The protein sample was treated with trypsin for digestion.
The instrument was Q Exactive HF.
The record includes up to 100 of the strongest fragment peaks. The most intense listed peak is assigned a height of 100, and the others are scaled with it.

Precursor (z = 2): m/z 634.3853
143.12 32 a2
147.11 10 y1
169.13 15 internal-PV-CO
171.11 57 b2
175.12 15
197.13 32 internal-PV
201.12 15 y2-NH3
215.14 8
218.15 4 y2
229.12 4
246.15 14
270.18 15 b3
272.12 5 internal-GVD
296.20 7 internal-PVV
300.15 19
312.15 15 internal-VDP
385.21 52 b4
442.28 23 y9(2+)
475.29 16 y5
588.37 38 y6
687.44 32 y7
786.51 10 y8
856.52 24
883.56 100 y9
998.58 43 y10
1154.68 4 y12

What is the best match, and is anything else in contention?
LGVDPVVISGIAK (prob. 99%)

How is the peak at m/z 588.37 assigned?
The peak at m/z 588.37 is the ion y6, which here means the last 6 residues (ISGIAK), charge 1+.

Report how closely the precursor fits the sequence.
With a calculated m/z of 634.3846, the error comes to +1.0 ppm.